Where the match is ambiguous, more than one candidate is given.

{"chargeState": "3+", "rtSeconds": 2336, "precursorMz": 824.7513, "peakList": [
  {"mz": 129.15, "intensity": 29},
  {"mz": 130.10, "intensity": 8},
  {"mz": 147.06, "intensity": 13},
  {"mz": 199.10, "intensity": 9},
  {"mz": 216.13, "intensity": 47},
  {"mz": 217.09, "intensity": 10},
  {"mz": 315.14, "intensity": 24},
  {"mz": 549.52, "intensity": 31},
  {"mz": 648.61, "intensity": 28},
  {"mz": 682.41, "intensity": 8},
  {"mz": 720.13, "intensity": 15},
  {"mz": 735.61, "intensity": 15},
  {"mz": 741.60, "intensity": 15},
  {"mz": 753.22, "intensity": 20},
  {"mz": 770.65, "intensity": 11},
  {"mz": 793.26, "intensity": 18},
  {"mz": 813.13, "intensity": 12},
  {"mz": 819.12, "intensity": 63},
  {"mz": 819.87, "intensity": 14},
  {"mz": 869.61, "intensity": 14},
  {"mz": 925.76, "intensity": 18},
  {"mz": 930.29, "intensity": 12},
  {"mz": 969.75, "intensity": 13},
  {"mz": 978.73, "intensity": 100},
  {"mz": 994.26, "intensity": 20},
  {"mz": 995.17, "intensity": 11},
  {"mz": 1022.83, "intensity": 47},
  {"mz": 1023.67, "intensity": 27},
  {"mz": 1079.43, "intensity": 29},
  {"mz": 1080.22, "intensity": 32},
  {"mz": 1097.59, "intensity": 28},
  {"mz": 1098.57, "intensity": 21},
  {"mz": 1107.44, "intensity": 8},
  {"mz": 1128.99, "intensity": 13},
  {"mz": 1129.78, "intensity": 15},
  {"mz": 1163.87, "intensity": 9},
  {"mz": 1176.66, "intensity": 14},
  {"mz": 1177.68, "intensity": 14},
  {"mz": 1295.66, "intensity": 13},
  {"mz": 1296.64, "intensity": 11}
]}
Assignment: TNVLGHLQQGGAPTPFDRN[+0.9840]YGTK
Probability correct: 50%
Not ruled out: TNVLGHLQ[+0.9840]QGGAPTPFDRNYGTK [15%]; TNVLGHLQQ[+0.9840]GGAPTPFDRNYGTK [10%]; another sequence or form [25%]
Labelled peaks under the best match:
819.12  p-H2O+++
216.13  b(2)
1022.83  y(19)++
129.15  y(1)-H2O
1079.43  y(20)++
315.14  b(3)
1098.57  y(9)
994.26  b(19)-H2O++ or y(18)++
753.22  y(21)+++
720.13  y(20)+++
741.60  y(14)++
869.61  y(16)++
1176.66  b(12)
1128.99  y(21)++
147.06  y(1)
199.10  b(2)-NH3
1163.87  b(22)++
682.41  y(19)+++

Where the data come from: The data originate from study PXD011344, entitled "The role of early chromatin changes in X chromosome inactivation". The biological material was derived from Mus musculus. Experimental condition: strain: TX1072 female embryonic stem cell line or derived clone; material: embryonic stem cell nuclear extract; extract: anti-FLAG immunoprecipitation, on-bead digest. Cleaved with trypsin. Run on Orbitrap Fusion, fragmented with HCD. Fragment masses are of low resolution, good to about 0.5 m/z.